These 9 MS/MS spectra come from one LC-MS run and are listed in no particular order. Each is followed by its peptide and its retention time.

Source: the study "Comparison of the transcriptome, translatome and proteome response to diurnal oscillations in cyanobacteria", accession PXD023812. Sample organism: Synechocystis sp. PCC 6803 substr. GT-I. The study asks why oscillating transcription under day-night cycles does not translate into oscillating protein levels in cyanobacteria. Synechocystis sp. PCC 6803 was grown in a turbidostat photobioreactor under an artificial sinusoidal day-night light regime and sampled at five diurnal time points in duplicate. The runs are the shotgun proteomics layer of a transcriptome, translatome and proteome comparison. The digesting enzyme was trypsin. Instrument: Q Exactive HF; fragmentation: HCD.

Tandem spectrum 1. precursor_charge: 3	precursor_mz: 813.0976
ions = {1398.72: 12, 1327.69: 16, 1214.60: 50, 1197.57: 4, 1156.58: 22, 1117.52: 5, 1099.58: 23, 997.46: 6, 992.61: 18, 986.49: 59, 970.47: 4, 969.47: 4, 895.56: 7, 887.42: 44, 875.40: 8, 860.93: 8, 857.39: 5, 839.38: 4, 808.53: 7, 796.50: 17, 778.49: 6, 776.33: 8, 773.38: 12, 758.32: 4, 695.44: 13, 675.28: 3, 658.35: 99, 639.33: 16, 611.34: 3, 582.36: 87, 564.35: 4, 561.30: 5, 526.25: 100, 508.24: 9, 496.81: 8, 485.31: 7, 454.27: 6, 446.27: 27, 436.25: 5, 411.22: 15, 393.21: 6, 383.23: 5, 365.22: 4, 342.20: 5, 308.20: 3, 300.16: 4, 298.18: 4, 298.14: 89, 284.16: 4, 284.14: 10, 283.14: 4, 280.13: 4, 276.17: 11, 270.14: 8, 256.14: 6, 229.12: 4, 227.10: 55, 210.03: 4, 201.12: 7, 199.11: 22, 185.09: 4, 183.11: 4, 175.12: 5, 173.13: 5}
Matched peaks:
173.13  a2
183.11  b2-18
201.12  b2
284.16  b3-18
485.31  y4
496.81  y9^2+
582.36  y5
611.34  y11^2+
695.44  y6
758.32  b7-18
776.33  b7
808.53  y7
857.39  b8-18
875.40  b8
895.56  y8
970.47  b9-18
992.61  y9
1117.52  b10
Rank 1: VTTTDEEVIEVDNPSLLPPIQK - 99%
tR = 53.8 min

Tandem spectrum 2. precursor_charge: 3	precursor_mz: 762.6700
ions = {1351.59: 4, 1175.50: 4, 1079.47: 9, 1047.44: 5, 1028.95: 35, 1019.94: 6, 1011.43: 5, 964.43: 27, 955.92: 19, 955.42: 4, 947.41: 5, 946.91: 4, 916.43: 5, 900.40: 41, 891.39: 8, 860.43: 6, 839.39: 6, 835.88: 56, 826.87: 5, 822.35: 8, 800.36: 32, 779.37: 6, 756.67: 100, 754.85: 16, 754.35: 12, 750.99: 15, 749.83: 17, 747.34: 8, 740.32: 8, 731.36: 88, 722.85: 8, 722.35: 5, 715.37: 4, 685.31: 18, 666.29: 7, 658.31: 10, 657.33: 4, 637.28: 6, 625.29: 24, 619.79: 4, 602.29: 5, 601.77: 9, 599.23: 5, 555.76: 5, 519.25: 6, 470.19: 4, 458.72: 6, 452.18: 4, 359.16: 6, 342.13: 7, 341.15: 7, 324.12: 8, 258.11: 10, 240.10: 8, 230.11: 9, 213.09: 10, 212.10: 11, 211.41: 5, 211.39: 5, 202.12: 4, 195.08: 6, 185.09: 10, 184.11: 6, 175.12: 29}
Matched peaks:
175.12  y1
202.12  a2
212.10  b2-18
213.09  b2-17
230.11  b2
240.10  int EQ-18
258.11  int EQ
341.15  b3-18
342.13  b3-17
359.16  b3
470.19  b4-17
555.76  y9^2+
599.23  b5-17
619.79  y10^2+
625.29  y5
685.31  y11^2+
740.32  y6
749.83  y12^2+
756.67  parent-18^3+
800.36  y13^2+
826.87  y14-18^2+
835.88  y14^2+
839.39  y7
891.39  y15-18^2+
900.40  y15^2+
955.42  y16-18^2+
955.92  y16-17^2+
964.43  y16^2+
1019.94  y17-18^2+
1028.95  y17^2+
1047.44  b18-18^2+
1079.47  y18^2+
Rank 1: QTEQEATEMQRDVDTYADR - 99%
tR = 31.8 min

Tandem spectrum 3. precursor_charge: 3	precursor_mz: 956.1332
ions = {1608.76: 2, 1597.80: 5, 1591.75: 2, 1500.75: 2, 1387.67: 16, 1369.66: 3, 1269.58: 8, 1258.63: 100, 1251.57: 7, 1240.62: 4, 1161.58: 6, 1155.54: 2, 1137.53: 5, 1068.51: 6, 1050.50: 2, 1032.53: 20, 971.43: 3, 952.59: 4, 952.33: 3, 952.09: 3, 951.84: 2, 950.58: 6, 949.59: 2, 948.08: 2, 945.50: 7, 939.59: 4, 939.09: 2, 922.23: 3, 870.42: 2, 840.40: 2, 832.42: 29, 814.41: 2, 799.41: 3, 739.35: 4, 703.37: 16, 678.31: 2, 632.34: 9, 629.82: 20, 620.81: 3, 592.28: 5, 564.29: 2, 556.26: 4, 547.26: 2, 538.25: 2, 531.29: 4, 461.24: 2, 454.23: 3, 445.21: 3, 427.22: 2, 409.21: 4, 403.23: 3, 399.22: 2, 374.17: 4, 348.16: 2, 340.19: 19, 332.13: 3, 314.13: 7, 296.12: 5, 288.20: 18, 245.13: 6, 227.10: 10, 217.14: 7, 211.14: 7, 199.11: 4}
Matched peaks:
199.11  int EP-28
211.14  int PL
217.14  a2
227.10  int EP
245.13  b2
288.20  y2
296.12  int PES-18
314.13  int PES
332.13  int MEA
340.19  int PLE
348.16  int EAF
374.17  b3
403.23  y3
427.22  int PESI
445.21  b4
454.23  int NPLE
531.29  y4
556.26  int PESIE
564.29  a5
592.28  b5
620.81  y11-18^2+
629.82  y11^2+
632.34  y5
703.37  y6
739.35  b6
799.41  y14^2+
814.41  y7-18
832.42  y7
840.40  b7
945.50  y8
1032.53  y9
1050.50  b9-18
1068.51  b9
1137.53  b10-18
1155.54  b10
1161.58  y10
1240.62  y11-18
1251.57  b11-18
1258.63  y11
1269.58  b11
1369.66  y12-18
1387.67  y12
1500.75  y13
1597.80  y14
1608.76  b14
Rank 1: LMEAFFTDLSNPLEPESIEATQDLR - 99%
tR = 69.6 min

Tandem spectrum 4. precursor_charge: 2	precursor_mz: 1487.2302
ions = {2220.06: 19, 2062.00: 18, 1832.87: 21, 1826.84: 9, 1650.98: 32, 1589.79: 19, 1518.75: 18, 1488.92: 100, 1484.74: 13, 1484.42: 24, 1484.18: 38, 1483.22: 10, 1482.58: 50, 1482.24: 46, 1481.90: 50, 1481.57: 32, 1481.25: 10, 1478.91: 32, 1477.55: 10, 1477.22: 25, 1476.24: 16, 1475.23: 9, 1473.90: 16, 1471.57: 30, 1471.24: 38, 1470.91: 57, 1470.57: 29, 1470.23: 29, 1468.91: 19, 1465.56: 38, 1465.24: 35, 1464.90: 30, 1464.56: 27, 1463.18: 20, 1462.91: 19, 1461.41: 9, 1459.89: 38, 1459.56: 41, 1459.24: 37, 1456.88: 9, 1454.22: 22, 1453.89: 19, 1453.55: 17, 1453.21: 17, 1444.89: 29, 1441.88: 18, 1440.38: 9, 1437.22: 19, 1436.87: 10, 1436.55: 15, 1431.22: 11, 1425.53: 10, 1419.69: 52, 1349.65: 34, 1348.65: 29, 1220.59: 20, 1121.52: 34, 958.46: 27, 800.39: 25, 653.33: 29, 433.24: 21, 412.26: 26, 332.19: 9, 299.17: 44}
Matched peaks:
299.17  b3
332.19  y3
412.26  b4
433.24  y4
653.33  y6
800.39  y7
958.46  y9
1121.52  y10
1220.59  y11
1348.65  y13
1349.65  y13 M+1
1419.69  y14
1518.75  y15
1589.79  y16
1832.87  y18
Rank 1: NAIIVDESADLDQAVAGAVYSAFGYTGQK - 99%
tR = 72.8 min

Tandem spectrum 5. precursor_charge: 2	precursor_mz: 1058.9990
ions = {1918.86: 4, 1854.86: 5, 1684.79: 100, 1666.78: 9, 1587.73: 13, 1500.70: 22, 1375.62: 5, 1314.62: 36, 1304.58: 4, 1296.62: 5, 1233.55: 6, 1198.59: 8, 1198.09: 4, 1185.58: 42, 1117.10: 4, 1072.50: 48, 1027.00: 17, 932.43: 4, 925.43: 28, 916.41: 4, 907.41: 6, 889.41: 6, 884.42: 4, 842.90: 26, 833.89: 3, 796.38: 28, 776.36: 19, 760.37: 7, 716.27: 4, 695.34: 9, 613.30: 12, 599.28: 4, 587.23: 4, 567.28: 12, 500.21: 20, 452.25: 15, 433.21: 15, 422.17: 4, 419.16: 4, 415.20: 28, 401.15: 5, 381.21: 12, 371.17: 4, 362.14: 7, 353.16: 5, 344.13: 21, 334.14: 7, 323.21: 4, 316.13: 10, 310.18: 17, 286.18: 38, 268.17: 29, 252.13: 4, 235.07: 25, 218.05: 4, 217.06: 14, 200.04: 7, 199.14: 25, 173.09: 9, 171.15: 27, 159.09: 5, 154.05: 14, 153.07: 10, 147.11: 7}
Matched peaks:
147.11  y1
159.09  imm. W
171.15  a2
199.14  b2
217.06  int SM[Oxidation]-18
235.07  int SM[Oxidation]
268.17  b3-18
286.18  b3
310.18  y2
316.13  int WE
334.14  int VSM[Oxidation]
353.16  int PSW-18
371.17  int PSW
381.21  y3
415.20  b4-18
419.16  int SM[Oxidation]PS
433.21  b4
452.25  y4
500.21  int PSWE
567.28  y5
599.28  b6-18
613.30  int PSWEL
695.34  y6
760.37  int PSWELF
796.38  y7
833.89  y14-18^2+
842.90  y14^2+
884.42  y15-64^2+
907.41  y8-18
916.41  y15^2+
925.43  y8
1027.00  parent-64^2+
1072.50  y9
1185.58  y10
1296.62  y11-18
1314.62  y11
1500.70  y12
1587.73  y13
1666.78  y14-18
1684.79  y14
1854.86  y16-64
1918.86  y16
Rank 1: VVSM[Oxidation]PSWELFETQDAAYK - 99%
tR = 52.3 min

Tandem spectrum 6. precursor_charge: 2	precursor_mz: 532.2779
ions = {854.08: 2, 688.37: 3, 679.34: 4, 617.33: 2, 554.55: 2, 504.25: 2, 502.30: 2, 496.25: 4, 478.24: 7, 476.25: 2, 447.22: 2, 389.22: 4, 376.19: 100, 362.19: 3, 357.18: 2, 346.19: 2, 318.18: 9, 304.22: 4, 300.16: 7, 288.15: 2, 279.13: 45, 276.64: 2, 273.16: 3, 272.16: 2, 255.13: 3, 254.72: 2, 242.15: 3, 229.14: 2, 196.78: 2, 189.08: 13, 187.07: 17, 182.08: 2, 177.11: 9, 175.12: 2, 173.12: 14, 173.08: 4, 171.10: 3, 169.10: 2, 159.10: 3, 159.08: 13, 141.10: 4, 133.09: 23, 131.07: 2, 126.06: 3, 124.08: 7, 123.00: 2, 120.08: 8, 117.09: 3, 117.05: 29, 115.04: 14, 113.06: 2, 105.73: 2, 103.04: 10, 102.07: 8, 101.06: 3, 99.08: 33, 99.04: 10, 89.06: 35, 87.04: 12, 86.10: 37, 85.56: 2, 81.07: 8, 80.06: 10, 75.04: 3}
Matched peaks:
86.10  imm. L/I
120.08  imm. F
141.10  int AP-28
159.08  a2
169.10  int AP
182.08  y1
187.07  b2
242.15  int ALG
272.16  a3
279.13  y2
300.16  b3
318.18  int LGF
357.18  b4
376.19  y3
389.22  int ALGF
447.22  y4
476.25  a5
504.25  b5
617.33  b6
688.37  b7
Rank 1: DALGFLAPPY - 99%
tR = 72.1 min

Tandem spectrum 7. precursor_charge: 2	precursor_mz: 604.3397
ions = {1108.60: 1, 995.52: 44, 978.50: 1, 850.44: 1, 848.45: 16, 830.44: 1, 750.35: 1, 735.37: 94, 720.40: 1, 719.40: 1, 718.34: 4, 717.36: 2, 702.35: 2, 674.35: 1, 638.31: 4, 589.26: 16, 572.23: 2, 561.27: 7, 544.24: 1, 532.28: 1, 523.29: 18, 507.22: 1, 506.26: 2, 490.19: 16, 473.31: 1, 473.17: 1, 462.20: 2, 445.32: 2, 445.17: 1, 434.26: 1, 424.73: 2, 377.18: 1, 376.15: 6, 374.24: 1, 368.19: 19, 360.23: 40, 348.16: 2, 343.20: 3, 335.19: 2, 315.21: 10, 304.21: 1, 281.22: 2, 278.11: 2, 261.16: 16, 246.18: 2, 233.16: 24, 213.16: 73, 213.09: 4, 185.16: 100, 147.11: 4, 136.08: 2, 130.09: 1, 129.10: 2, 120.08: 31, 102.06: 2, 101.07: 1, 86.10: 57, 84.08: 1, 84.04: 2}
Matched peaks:
84.08  imm. K-17
86.10  imm. L/I
120.08  imm. F
129.10  y1-18
130.09  y1-17
136.08  imm. Y
147.11  y1
185.16  a2
213.09  int PD
213.16  b2
233.16  int IF-28
246.18  y2
261.16  int IF
278.11  int YN
343.20  y3-17
360.23  b3
368.19  y6^2+
374.24  int IFL
376.15  int PDY
377.18  int YNV
424.73  y7^2+
445.32  a4
473.31  b4
490.19  int PDYN
506.26  y4-17
523.29  y4
589.26  int PDYNV
638.31  y5
717.36  y6-18
718.34  y6-17
735.37  y6
830.44  b7-18
848.45  b7
978.50  y8-17
995.52  y8
1108.60  y9
Rank 1: VIFLPDYNVK - 99%
tR = 49.1 min

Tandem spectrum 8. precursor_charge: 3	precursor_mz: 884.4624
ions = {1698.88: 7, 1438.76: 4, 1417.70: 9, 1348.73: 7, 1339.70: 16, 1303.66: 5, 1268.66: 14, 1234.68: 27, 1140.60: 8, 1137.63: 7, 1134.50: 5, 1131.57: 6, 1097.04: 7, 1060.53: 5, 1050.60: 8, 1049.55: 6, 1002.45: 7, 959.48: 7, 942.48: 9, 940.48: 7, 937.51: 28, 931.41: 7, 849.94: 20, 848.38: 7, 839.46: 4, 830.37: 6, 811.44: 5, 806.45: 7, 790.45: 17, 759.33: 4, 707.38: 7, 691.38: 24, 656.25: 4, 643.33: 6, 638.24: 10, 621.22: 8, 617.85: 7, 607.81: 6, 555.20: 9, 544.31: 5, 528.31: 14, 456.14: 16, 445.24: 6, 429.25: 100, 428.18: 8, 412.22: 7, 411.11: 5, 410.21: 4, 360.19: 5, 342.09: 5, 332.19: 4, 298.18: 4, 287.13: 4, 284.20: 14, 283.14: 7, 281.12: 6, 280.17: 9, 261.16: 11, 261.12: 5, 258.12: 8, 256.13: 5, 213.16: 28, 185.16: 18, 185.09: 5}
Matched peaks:
185.09  int PS
185.16  a2
213.16  b2
256.13  int APS
261.16  y2
280.17  int PSL-18
283.14  int ANP
284.20  b3
287.13  int TAN
298.18  int PSL
332.19  y3
360.19  int YVP
410.21  int FVY
412.22  y4-17
428.18  int PSQD
429.25  y4
445.24  int PSLF
528.31  y5
544.31  int PSLFV
617.85  y11^2+
691.38  y6
707.38  int PSLFVY
790.45  y7
937.51  y8
959.48  b9
1050.60  y9
1060.53  b10
1131.57  b11
1137.63  y10
1234.68  y11
1303.66  b13
1348.73  y12
1417.70  b14
Rank 1: IVAPSQDTFTATANPSLFVYVPANK - 99%
tR = 57.5 min

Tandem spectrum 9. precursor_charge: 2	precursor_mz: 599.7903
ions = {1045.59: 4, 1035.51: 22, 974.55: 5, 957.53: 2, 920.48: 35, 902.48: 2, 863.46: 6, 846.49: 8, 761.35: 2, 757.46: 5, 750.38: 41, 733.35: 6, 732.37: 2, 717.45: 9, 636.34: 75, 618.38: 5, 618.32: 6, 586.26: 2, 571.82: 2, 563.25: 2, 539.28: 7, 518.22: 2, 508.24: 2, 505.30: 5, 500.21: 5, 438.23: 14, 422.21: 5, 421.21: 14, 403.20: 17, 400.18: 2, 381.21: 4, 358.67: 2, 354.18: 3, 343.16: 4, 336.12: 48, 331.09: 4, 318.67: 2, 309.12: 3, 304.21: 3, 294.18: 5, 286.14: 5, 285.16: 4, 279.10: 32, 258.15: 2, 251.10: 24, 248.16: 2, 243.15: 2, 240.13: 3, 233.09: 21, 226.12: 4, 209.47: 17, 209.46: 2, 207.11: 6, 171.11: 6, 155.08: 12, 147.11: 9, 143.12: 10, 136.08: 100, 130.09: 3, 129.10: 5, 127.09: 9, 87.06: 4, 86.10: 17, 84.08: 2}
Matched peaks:
84.08  imm. K-17
86.10  imm. L/I
87.06  imm. N
129.10  y1-18
130.09  y1-17
136.08  imm. Y
143.12  int GL-28
147.11  y1
171.11  int GL
251.10  a2
279.10  b2
285.16  int GLN
286.14  int DGL
294.18  y2
318.67  y6^2+
336.12  b3
343.16  int PTGS
381.21  y3
400.18  int DGLN
421.21  y4-17
438.23  y4
539.28  y5
563.25  b5
618.32  y6-18
636.34  y6
732.37  y7-18
733.35  y7-17
750.38  y7
761.35  b7
863.46  y8
902.48  y9-18
920.48  y9
1035.51  y10
Rank 1: YDGLNPTGSFK - 99%
Probably mixed in: GPAQEVIGTVTK [z=2] - b2 155.08, b3 226.12, y2 248.16, b4 354.18, y5 505.30, y6 618.38, y7 717.45, y8 846.49, y9 974.55, y10 1045.59
tR = 35.3 min